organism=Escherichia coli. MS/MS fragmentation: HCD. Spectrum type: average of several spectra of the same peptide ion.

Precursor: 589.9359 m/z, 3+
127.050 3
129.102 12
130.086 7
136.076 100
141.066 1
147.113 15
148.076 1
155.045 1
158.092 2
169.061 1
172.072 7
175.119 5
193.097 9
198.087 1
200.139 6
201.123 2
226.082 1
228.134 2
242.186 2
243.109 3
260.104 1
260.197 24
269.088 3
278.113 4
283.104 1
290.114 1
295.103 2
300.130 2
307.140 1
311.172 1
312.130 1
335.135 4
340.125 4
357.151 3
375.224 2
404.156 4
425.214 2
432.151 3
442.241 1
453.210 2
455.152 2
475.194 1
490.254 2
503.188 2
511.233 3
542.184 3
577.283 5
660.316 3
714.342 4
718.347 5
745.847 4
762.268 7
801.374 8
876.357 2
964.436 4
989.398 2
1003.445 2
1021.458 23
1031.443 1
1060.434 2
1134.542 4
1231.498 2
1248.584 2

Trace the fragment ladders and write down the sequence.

Precursor (3+) at m/z 589.9359: neutral mass 1766.786 Da.

y ions: C-terminus first, starting mass water plus a proton (19.018):
y1 147.113: +128.095 = K
y2 260.197: +113.084 = L/I
y3 375.224: +115.027 = D
y4 490.254: +115.030 = D
y5 577.283: +87.029 = S
y6 714.342: +137.059 = H
y7 801.374: +87.032 = S
y8 964.436: +163.062 = Y
y9 1021.458: +57.022 = G
y10 1134.542: +113.084 = L/I
y11 1248.584: +114.042 = N
Spacing between the final y ion and MH+: 519.21 = residues left unassigned

b series, read from the N-terminus, starting from a proton (1.007):
b? 278.113: +277.106 = a gap consistent with N + Y
b? 335.135: +57.022 = G

Between the cleavages of b 335.135 and y 1248.584, by the precursor mass: 185.08 = a gap consistent with A + N, or G + Q

Together the steps give (277.106 Da)G(185.08 Da)NLGYSHSDDLK, with each open stretch written as its mass. Mass does not tell L from I, so L stands for either.

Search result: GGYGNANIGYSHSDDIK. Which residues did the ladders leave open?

277.106 Da is GGY, whose residues add up to 277.106.
185.08 Da is NA, whose residues add up to 185.080.
Peptide mass: 1766.786 Da (calculated).

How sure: firm
Labelled peaks:
- y1-H2O, 129.102
- y1-NH3, 130.086
- imm. Y, 136.076
- y1, 147.113
- int GN, 172.072
- int NI-CO, 200.139
- int NI, 228.134
- y2-H2O, 242.186
- int GNA, 243.109
- b3-H2O, 260.104
- y2, 260.197
- b3, 278.113
- int NAN, 300.130
- a4, 307.140
- int SHS, 312.130
- b4, 335.135
- int HSD, 340.125
- int GNAN, 357.151
- y3, 375.224
- b5-NH3, 432.151
- int HSDD, 455.152
- int YSHS, 475.194
- y4, 490.254
- b6-NH3, 503.188
- y9++, 511.233
- y5, 577.283
- y12++, 660.316
- y6, 714.342
- y14++, 745.847
- y7, 801.374
- y8, 964.436
- y9-H2O, 1003.445
- y9, 1021.458
- y10, 1134.542
- y11, 1248.584